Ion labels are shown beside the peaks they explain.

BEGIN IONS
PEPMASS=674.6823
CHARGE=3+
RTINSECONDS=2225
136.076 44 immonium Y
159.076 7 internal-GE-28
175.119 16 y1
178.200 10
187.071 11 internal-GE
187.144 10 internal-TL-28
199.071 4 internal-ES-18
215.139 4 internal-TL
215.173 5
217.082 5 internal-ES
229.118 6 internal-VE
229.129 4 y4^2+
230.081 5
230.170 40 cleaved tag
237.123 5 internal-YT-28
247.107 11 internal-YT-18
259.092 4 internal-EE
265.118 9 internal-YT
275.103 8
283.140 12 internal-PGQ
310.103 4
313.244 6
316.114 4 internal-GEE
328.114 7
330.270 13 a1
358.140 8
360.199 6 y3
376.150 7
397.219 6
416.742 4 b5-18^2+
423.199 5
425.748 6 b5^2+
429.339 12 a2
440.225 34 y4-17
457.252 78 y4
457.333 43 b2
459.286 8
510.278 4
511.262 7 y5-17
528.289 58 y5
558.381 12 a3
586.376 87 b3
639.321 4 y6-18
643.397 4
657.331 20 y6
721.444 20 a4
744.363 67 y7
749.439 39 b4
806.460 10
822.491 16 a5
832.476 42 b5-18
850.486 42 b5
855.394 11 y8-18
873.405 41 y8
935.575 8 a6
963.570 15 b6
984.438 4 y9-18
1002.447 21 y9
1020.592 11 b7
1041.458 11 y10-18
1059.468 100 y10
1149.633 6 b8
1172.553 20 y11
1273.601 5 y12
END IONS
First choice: K(tmt)VEYTLGEESEAPGQR
Confidence: very high, 99%
Chemical formula: C84[13C]4H141N22[15N]O31
Calculated monoisotopic mass: 2021.0268 Da
Mass error: -0.9 ppm
Intensity explained: 92%
Bond coverage: 13 of 15
Source protein: Eukaryotic translation initiation factor 4 gamma 1 (Eif4g1, Q6NZJ6)
Position in protein: 1421-1436
Species: Mus musculus

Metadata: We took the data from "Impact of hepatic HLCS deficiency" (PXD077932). Taxon: Mus musculus. The sample: run type: fraction series; material: liver; genotype: Hlcs floxed; time: 24 h fasted; tmt mix: eGFP-injected control and iCre-injected Hlcs liver knockout; fraction: 11. The peptides come from proteins digested with trypsin. Note that the data were acquired on Orbitrap Fusion Lumos with HCD fragmentation.